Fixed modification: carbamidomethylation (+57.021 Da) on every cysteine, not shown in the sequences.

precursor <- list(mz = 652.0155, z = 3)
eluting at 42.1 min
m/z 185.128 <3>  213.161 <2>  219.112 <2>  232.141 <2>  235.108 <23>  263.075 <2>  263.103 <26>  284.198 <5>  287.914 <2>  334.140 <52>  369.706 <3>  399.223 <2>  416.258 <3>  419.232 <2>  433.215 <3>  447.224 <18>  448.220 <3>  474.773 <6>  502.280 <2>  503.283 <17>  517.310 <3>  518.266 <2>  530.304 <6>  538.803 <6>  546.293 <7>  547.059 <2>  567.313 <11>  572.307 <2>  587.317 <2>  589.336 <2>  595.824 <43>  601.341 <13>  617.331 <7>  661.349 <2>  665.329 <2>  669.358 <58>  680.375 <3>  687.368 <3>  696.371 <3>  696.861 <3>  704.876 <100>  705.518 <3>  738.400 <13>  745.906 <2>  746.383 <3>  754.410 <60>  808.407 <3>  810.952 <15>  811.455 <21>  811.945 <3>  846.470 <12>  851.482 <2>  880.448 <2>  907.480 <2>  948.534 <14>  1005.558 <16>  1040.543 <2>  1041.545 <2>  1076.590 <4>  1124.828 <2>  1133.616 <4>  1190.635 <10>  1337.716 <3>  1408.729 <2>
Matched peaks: 185.128 is int AL, 213.161 is int LV, 219.112 is int FA, 232.141 is y2, 235.108 is a2, 263.103 is b2, 284.198 is int ALV, 334.140 is b3, 369.706 is y7(2+), 416.258 is y4, 419.232 is a4, 447.224 is b4, 474.773 is y9(2+), 503.283 is y10(2+), 530.304 is y5, 538.803 is y11(2+), 546.293 is b5, 567.313 is y12(2+), 589.336 is a6, 595.824 is y13(2+), 601.341 is y6, 617.331 is b6, 669.358 is y14(2+), 704.876 is y15(2+), 738.400 is y7, 746.383 is b7-18, 754.410 is y16(2+), 810.952 is y17(2+), 811.455 is y17(2+) isotope, 846.470 is y18(2+), 851.482 is y8, 948.534 is y9, 1005.558 is y10, 1076.590 is y11, 1133.616 is y12, 1190.635 is y13, 1337.716 is y14
ID: DFALVAFGGAGPLHANALGR
Certainty: almost certain, 99%
Not ruled out: none in contention
Theoretical neutral mass: 1953.0221 Da | Precursor error: +1.3 ppm | Matched intensity: 90% | Backbone bonds with an ion: 16 of 19 | Protein: Acetophenone carboxylase gamma subunit (apc3, A0A0D8FV97) | Protein positions: 443-462 | Species: Ferrimicrobium acidiphilum | Measured neutral mass: 1953.025 Da

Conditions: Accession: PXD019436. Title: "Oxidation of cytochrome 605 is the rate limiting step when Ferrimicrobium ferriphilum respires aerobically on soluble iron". The sample comes from Ferrimicrobium acidiphilum DSM 19497. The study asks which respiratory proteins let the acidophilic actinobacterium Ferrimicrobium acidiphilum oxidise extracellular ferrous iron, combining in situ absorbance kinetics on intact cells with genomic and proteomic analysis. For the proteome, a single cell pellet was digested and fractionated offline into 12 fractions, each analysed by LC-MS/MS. Digestion enzyme: trypsin. MS2 spectra: HCD, acquired on Orbitrap Fusion.